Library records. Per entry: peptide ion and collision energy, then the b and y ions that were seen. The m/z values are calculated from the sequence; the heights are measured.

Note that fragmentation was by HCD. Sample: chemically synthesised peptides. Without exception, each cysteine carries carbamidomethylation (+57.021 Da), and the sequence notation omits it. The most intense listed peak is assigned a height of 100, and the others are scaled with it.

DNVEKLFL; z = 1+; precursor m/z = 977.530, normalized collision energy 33
230.0771 100 b2
279.1703 6 y2
329.1456 69 b3
392.2544 1 y3
458.1881 44 b4
520.3494 20 y4
586.2831 11 b5
649.3920 4 y5
699.3672 77 b6
748.4603 1 y6
846.4356 16 b7
862.5033 1 y7

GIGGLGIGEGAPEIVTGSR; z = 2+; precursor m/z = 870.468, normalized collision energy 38
171.1128 21 b2
175.1190 37 y1
228.1343 27 b3
285.1557 42 b4
319.1725 7 y3
398.2398 6 b5
420.2201 23 y4
455.2613 7 b6
519.2885 18 y5
632.3726 15 y6
858.4680 63 y8
929.5051 11 y9
986.5266 55 y10
1115.5691 20 y11
1172.5906 100 y12
1285.6747 12 y13
1342.6962 42 y14

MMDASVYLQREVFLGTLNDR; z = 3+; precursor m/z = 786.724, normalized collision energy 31
175.1190 26 y1
263.0883 14 b2
378.1152 27 b3
449.1523 6 b4
517.2729 3 y4
536.1843 2 b5
598.2836 3 b10²⁺
618.3206 5 y5
660.3569 6 y11²⁺
662.8049 2 b11²⁺
675.3420 35 y6
724.3862 8 y12²⁺
780.9283 16 y13²⁺
788.4261 15 y7
862.4600 52 y14²⁺
911.9941 27 y15²⁺
935.4945 20 y8
955.5101 42 y16²⁺
991.0287 37 y17²⁺
1034.5629 7 y9
1048.5422 100 y18²⁺
1114.0624 23 y19²⁺
1163.6055 2 y10

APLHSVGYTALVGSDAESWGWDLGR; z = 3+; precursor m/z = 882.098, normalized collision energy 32
175.1190 17 y1
232.1404 32 y2
282.1812 4 b3
345.2245 55 y3
419.2401 14 b4
460.2514 34 y4
463.7402 25 b9²⁺
499.2587 37 b10²⁺
506.2722 5 b5
555.8007 20 b11²⁺
605.3350 20 b12²⁺
605.3406 20 b6
646.3307 31 y5
662.3621 14 b7
703.3522 100 y6
734.8752 4 b15²⁺
825.4254 17 b8
889.4315 62 y7
926.4730 27 b9
976.4636 95 y8
997.5101 78 b10
1105.5061 47 y9
1110.5942 73 b11
1176.5432 39 y10
1209.6626 32 b12
1266.6841 4 b13
1291.5702 26 y11
1353.7162 3 b14
1378.6022 19 y12
1435.6237 77 y13
1468.7430 4 b15
1534.6921 17 y14

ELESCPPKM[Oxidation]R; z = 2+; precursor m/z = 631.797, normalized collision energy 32
175.1190 7 y1
243.1339 29 b2
322.1544 4 y2
322.6811 20 y5²⁺
372.1765 15 b3
402.6964 12 y6²⁺
446.2124 12 y7²⁺
459.2086 7 b4
510.7337 23 y8²⁺
547.3021 11 y4
567.2758 8 y9²⁺
644.3549 100 y5
804.3855 12 y6
891.4175 27 y7
1020.4601 16 y8

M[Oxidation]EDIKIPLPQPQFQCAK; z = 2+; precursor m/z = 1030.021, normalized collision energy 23
392.1122 7 b3
505.1963 18 b4
506.2391 3 y4
633.2913 8 b5
746.3753 63 b6
777.9267 6 y13²⁺
834.4687 32 y14²⁺
878.4189 16 y7
891.9822 6 y15²⁺
921.4499 5 b15²⁺
956.5035 17 y16²⁺
956.5121 17 b8
956.9684 6 b16²⁺
1103.5303 27 y9
1181.6234 8 b10
1313.6671 100 y11
1426.7511 17 y12
1554.8461 7 y13
1681.8618 4 b14

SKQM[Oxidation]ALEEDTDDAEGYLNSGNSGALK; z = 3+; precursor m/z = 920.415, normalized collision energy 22
147.1128 8 y1
260.1969 9 y2
331.2340 3 y3
388.2554 6 y4
475.2875 7 y5
480.7591 6 y10²⁺
562.2908 3 y11²⁺
575.2582 2 b10²⁺
589.3304 6 y6
590.8015 5 y12²⁺
632.7717 3 b11²⁺
646.3519 25 y7
655.3228 4 y13²⁺
690.2852 14 b12²⁺
725.8038 15 b13²⁺
733.3839 40 y8
790.3251 24 b14²⁺
818.8358 18 b15²⁺
847.4268 100 y9
900.3674 25 b16²⁺
956.9095 12 b17²⁺
960.5109 65 y10
1013.9310 5 b18²⁺
1057.4469 4 b19²⁺
1123.5742 13 y11
1149.5093 4 b10
1180.5957 41 y12
1309.6383 11 y13
1379.5631 4 b12
1450.6002 4 b13
1579.6428 6 b14
1636.6643 3 b15

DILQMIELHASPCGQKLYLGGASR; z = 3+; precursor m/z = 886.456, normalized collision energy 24
175.1190 5 y1
229.1183 56 b2
342.2024 37 b3
390.2096 2 y4
447.2310 17 y5
470.2609 37 b4
482.7823 9 y9²⁺
560.3151 13 y6
575.3224 4 y11²⁺
601.3014 33 b5
703.8641 52 y13²⁺
714.3855 17 b6
723.3784 27 y7
747.3801 44 y14²⁺
782.8987 46 y15²⁺
836.4625 29 y8
843.4280 22 b7
851.4281 100 y16²⁺
907.9702 41 y17²⁺
911.4529 3 b16²⁺
956.5121 10 b8
967.9950 15 b17²⁺
972.4915 77 y18²⁺
1029.0334 78 y19²⁺
1049.5266 8 b18²⁺
1093.5710 12 b9
1094.5537 81 y20²⁺
1106.0687 3 b19²⁺
1149.6375 7 y11
1158.5830 42 y21²⁺
1164.6082 10 b10
1198.6086 14 b22²⁺
1215.1250 23 y22²⁺
1251.6401 24 b11
1406.7209 11 y13
1493.7529 5 y14
1508.7236 3 b13

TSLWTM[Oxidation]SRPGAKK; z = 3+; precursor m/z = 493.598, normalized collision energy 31
147.1128 24 y1
189.0870 32 b2
275.2078 6 y2
302.1711 3 b3
372.2298 2 y7²⁺
445.7475 5 y8²⁺
488.2504 7 b4
496.2713 53 y9²⁺
500.3191 5 y5
589.3110 100 y10²⁺
645.8530 48 y11²⁺
689.3690 20 y12²⁺
890.4877 8 y8
991.5353 8 y9

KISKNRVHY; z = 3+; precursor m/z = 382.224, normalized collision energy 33
182.0812 48 y1
319.1401 25 y2
452.2434 100 y7²⁺
508.7854 35 y8²⁺
688.3525 33 y5
816.4475 25 y6
903.4796 34 y7